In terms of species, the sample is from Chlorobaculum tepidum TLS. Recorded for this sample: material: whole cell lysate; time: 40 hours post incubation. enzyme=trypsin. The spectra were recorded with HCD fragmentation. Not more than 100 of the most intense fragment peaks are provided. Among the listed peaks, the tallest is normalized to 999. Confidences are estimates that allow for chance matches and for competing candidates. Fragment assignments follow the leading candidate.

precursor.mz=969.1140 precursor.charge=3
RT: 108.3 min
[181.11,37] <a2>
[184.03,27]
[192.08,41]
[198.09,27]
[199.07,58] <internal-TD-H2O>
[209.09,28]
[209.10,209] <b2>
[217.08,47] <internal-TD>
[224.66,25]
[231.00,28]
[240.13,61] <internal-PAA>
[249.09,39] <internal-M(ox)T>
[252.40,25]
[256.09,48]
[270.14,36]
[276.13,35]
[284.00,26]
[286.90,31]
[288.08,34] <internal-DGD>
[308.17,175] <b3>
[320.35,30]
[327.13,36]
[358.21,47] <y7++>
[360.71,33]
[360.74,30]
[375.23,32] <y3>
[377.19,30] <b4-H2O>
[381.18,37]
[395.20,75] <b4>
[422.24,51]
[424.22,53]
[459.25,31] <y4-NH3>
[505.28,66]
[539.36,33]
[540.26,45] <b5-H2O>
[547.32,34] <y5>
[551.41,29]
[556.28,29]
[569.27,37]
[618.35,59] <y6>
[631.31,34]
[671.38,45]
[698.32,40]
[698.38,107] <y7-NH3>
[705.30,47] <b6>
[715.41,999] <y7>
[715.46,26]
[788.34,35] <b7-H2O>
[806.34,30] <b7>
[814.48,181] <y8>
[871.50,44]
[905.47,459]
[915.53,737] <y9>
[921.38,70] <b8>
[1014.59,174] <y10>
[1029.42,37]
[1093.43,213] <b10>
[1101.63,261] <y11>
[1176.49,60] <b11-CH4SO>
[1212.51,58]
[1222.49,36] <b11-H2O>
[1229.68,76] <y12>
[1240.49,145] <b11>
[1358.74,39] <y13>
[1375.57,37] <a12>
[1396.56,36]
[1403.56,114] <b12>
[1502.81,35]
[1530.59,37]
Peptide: AHVSYM(ox)TDGDFYGSEQSVTVPAATTVR (prob. 99%)
Formula: C125H189N33O45S | Calculated mass: 2904.3236 Da | Error: -1.2 ppm | Intensity explained: 72% | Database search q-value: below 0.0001 | Protein: Isocitrate dehydrogenase [NADP] (icd, Q8KFH5) | Neutral mass: 2904.320 Da | Order not shown by the fragments: A1-H2, Y5-M6, G9-D10, G13-S14, A23-T24, T25-R27